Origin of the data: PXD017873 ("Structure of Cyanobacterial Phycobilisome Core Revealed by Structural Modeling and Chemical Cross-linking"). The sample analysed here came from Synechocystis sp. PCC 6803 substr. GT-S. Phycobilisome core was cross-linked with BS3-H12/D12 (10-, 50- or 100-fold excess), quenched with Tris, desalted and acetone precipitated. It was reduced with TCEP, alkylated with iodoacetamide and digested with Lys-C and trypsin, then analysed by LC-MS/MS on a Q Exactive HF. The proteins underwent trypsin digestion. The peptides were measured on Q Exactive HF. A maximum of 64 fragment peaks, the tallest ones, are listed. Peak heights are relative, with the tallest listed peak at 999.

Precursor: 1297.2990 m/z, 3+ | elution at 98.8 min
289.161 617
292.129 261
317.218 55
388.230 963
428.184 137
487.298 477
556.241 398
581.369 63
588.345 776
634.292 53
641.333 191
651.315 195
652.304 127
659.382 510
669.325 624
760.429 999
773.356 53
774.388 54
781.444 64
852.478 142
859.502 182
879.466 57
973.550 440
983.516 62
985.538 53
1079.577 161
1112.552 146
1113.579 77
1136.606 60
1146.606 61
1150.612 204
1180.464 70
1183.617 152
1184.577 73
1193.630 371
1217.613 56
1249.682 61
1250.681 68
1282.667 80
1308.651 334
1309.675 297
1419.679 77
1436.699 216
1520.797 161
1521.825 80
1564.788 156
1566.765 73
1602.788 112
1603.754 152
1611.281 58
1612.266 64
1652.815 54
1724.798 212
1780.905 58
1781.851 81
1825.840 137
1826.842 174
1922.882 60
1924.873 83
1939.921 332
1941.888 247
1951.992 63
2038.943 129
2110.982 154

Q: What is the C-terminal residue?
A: Arginine (R).

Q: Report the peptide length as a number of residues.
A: It has 35 residues.

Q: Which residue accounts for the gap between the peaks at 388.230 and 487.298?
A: The gap equals 99.068 and corresponds to valine (V), which has a residue mass of 99.068.

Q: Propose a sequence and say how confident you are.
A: TYYQLPISLAVEAAMEAVNTC[Carbamidomethyl]QQDGYNVTATVVNR, probability 99%

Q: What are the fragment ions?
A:
289.161 y2+
292.129 int. YQ
388.230 y3+
428.184 b3+
487.298 y4+
556.241 b4+
581.369 int. PISLAV
588.345 y5+
641.333 a5+
651.315 b5-H2O+
652.304 b5-NH3+
659.382 y6+
669.325 b5+
760.429 y7+
859.502 y8+
879.466 b7+
973.550 y9+
1079.577 b9+
1136.606 y10+
1150.612 b10+
1193.630 y11+
1249.682 b11+
1250.681 b11+ isotope
1308.651 y12+
1419.679 y13-NH3+
1436.699 y13+
1520.797 b14+
1564.788 y14+
1611.281 y30++
1724.798 y15+
1825.840 y16+
1826.842 y16+ isotope
1922.882 y17-NH3+
2038.943 y18+

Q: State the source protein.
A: Slr1406 protein (slr1406, P73592), residues 33 to 67.